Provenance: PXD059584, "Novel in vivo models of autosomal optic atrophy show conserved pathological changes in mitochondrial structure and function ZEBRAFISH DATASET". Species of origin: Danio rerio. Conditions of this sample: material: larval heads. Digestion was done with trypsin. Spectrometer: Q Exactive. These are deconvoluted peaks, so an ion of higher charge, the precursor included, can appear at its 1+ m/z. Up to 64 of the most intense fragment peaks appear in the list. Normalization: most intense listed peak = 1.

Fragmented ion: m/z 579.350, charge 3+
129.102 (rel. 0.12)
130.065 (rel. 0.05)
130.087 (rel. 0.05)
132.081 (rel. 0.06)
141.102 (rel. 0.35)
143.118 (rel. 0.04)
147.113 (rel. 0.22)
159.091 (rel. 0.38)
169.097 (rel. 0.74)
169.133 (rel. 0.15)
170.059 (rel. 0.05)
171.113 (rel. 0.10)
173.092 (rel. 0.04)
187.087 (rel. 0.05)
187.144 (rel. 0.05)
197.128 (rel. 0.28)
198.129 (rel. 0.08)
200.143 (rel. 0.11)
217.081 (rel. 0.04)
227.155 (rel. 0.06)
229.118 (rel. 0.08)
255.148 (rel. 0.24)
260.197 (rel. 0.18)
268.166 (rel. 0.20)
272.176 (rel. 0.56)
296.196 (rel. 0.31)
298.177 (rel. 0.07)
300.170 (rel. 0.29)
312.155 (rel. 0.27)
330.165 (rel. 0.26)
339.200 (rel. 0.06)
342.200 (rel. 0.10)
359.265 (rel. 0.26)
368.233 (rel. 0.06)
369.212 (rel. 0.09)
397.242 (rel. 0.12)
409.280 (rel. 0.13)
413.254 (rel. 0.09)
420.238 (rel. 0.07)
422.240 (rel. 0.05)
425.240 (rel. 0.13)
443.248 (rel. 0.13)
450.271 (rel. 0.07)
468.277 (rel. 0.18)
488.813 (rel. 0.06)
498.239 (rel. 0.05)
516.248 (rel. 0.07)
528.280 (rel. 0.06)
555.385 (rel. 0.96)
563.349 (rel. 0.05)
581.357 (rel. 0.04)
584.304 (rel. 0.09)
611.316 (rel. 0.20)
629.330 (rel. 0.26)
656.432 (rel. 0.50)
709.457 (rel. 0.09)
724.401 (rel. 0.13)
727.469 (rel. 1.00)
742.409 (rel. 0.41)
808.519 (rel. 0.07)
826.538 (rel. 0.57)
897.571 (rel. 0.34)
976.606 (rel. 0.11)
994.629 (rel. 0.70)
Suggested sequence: WLLDTLPAVATPVVLK (confidence 99%)
Molecular formula: C84H138N18O21
Monoisotopic mass: 1735.0284 Da
Explained intensity: 87%
Source protein: Vitellogenin 2 (vtg2, Q1MTC4)
Peak annotations:
y1+	147.11
y2+	260.20
y3+	359.27
y5+	555.39
y6+	656.43
y7+	727.47
y8+	826.54
y9+	897.57
y10+	994.63
b2+	300.17
b3+	413.25
b4+	528.28
b5+	629.33
b6+	742.41
y1-H2O+	129.10
y1-NH3+	130.09
y7-H2O+	709.46
y10-H2O++	488.81
b5-H2O+	611.32
b6-H2O+	724.40
a2+	272.18
internal-PA-CO	141.10
internal-AV-CO	143.12
internal-PA	169.10
internal-PV-CO	169.13
internal-AV	171.11
internal-AT	173.09
internal-PV	197.13
internal-DT	217.08
internal-LD	229.12
internal-PAV	268.17
internal-PVV	296.20
internal-TPV	298.18
internal-LDT-H2O	312.16
internal-LDT	330.17
internal-PAVA	339.20
internal-LLD	342.20
internal-VATP	369.21
internal-TPVV	397.24
internal-PVVL	409.28
internal-LLDT	443.25
imm W	159.09
internal-PV 13C	198.13